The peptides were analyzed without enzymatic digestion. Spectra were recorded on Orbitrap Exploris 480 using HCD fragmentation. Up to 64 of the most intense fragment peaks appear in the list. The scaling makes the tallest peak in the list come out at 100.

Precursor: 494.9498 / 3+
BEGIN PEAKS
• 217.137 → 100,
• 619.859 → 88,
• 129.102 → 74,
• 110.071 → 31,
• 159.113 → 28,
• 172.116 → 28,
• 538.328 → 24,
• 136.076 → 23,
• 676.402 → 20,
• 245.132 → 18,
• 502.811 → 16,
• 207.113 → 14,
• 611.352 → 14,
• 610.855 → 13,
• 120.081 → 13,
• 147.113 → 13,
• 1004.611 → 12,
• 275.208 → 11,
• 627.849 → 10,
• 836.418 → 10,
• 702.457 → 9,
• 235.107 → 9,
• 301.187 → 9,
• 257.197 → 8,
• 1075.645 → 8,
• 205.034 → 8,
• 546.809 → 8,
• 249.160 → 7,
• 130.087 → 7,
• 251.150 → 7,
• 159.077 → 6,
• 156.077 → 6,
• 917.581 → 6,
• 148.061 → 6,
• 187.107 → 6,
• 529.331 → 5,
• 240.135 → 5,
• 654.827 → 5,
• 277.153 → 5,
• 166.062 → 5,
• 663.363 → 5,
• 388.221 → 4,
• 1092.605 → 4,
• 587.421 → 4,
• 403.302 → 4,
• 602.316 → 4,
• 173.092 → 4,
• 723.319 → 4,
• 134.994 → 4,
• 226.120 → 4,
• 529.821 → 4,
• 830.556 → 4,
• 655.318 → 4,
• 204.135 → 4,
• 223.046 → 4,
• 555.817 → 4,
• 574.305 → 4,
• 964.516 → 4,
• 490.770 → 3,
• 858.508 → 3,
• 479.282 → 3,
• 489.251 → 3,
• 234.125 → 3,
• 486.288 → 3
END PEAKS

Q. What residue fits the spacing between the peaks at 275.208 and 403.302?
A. A gap of 128.094 fits lysine (K), residue mass 128.095.

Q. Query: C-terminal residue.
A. Lysine, K.

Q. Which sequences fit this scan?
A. {"MIYASSKDAIKKK": "firm"}

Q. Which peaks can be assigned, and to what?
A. {"129.10": "y(1)-18", "130.09": "y(1)-17", "136.08": "imm. Y", "147.11": "y(1)", "159.08": "int(AS)", "207.11": "int(YA-28)", "217.14": "a(2)", "235.11": "int(YA)", "245.13": "b(2)", "249.16": "int(IY-28)", "257.20": "y(2)-18", "275.21": "y(2)", "277.15": "int(IY)", "403.30": "y(3)", "502.81": "y(9)(2+)", "529.82": "y(10)-17(2+)", "538.33": "y(10)(2+)", "587.42": "y(5)", "610.86": "y(11)-18(2+)", "611.35": "y(11)-17(2+)", "619.86": "y(11)(2+)", "676.40": "y(12)(2+)", "702.46": "y(6)", "917.58": "y(8)", "1004.61": "y(9)", "1075.65": "y(10)"}

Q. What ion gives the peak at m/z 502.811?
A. mz=502.811; ion=y(9)(2+); description=the last 9 residues (SSKDAIKKK), charge 2+

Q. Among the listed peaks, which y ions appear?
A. y1, y2, y3, y5, y6, y8, y9, y10, y11 and y12.

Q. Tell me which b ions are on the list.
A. b2.